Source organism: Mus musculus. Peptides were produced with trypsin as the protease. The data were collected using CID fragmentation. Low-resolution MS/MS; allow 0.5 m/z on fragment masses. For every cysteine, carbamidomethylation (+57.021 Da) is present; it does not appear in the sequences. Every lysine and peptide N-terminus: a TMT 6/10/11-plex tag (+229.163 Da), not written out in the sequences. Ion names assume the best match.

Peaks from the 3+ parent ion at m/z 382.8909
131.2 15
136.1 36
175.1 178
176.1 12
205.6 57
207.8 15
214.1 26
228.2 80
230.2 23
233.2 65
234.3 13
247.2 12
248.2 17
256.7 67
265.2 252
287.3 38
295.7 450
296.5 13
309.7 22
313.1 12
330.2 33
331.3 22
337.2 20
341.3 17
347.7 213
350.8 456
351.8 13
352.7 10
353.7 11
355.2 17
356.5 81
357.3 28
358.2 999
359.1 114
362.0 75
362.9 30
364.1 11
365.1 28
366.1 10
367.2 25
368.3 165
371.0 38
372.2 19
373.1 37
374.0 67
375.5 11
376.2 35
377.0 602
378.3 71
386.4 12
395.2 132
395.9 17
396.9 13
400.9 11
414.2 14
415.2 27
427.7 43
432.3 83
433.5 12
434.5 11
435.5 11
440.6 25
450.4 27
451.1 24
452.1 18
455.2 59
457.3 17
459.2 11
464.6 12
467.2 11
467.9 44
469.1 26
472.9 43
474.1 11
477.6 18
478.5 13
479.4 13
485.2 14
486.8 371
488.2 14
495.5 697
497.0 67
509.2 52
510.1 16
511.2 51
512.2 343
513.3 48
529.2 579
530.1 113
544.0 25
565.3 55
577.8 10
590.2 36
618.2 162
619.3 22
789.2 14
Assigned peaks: {"b1 or b4^2": 358.2, "p-H2O^3": 377.0, "y4": 529.2, "b6^2": 486.8, "y4^2": 265.2, "y1": 175.1, "b3": 618.2, "y6^2": 395.2, "y4 iso1": 530.1, "y3": 432.3, "b2^2": 228.2, "b2": 455.2, "imm. Y": 136.1, "a1": 330.2, "b3 iso1": 619.3}
Call: QPYPTRR
How sure: 0.99
Matched intensity: 46%
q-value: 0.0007
Protein match: Activity-dependent neuroprotector homeobox protein (Adnp, Q9Z103)
Species: Mus musculus